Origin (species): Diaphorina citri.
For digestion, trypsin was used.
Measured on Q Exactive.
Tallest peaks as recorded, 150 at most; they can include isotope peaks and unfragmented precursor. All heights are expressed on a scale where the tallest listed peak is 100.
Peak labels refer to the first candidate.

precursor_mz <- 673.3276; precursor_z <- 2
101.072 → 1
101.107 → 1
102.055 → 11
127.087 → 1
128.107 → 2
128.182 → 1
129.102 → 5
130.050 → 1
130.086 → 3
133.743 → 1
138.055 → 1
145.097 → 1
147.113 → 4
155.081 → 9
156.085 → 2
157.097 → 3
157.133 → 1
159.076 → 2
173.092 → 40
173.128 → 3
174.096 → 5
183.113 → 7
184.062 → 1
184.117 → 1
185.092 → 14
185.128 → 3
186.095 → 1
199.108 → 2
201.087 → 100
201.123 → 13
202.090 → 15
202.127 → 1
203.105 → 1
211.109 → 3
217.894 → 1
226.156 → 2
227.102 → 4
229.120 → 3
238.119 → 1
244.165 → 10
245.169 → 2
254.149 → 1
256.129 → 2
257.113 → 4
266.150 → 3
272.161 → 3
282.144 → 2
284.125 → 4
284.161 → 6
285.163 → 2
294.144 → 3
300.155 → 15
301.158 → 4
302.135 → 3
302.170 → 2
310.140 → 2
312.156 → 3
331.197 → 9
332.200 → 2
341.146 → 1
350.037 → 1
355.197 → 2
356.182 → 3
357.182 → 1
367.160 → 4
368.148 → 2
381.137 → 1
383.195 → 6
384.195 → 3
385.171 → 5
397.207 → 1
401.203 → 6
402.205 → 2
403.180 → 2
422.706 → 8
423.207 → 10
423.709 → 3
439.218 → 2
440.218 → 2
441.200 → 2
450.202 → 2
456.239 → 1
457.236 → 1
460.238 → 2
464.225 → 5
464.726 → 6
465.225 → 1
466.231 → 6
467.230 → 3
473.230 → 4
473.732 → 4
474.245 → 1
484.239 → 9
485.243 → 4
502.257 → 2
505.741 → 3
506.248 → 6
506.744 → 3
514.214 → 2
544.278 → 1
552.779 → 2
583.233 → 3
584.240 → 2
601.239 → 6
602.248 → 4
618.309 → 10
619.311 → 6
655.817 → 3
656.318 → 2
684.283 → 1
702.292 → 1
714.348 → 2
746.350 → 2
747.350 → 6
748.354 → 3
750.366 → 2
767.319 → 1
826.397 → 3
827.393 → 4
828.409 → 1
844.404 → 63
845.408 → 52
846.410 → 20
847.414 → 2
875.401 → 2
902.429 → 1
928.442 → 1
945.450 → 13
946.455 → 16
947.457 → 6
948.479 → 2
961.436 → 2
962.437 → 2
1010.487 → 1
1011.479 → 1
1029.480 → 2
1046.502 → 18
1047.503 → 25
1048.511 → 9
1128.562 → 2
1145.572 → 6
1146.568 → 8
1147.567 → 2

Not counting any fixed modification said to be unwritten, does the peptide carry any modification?
No.

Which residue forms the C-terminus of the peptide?
Lysine, written K.

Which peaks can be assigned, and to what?
101.107 = imm. K, 102.055 = imm. E, 129.102 = y1-H2O, 130.086 = y1-NH3, 147.113 = y1, 157.097 = internal SP-CO, 159.076 = internal GT, 173.092 = a2, 173.128 = internal VT-CO, 174.096 = a2 M+1, 183.113 = internal VT-H2O, 184.117 = internal VT-H2O M+1, 185.092 = internal SP, 186.095 = internal SP M+1, 199.108 = internal TP, 201.087 = b2, 201.123 = internal VT, 202.090 = b2 M+1, 202.127 = internal VT M+1, 203.105 = internal TT, 211.109 = internal EV-H2O, 226.156 = y2-H2O, 227.102 = internal PE, 229.120 = internal EV, 244.165 = y2, 245.169 = y2 M+1, 272.161 = a3, 282.144 = b3-H2O, 284.125 = internal PEG, 284.161 = internal VTT-H2O, 285.163 = internal VTT-H2O M+1, 300.155 = b3, 301.158 = b3 M+1, 302.170 = internal VTT, 331.197 = y3, 332.200 = y3 M+1, 383.195 = b4-H2O, 384.195 = b4-H2O M+1, 385.171 = internal TPEG, 401.203 = b4, 402.205 = b4 M+1, 422.706 = y8++, 460.238 = y4, 464.225 = y9-H2O++, 473.230 = y9++, 473.732 = y9++ M+1, 484.239 = b5-H2O, 485.243 = b5-H2O M+1, 514.214 = internal PEGTE, 618.309 = y6, 619.311 = y6 M+1, 747.350 = y7, 748.354 = y7 M+1, 826.397 = y8-H2O, 844.404 = y8, 845.408 = y8 M+1, 846.410 = y8 M+2, 847.414 = y8 M+3, 945.450 = y9, 1029.480 = y10-NH3, 1046.502 = y10, 1145.572 = y11

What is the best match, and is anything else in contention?
AEVTTPEGTESPK (confident, 99%)

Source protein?
ATP synthase subunit gamma (LOC103510009, A0A1S4ECU0), residues 75 to 87.

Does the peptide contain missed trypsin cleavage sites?
Count: 0.

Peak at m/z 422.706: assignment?
m/z 422.706 corresponds to y8++, i.e. the last 8 residues (PEGTESPK), charge 2+.

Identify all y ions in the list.
y1, y2, y3, y4, y6, y7, y8, y9, y10 and y11.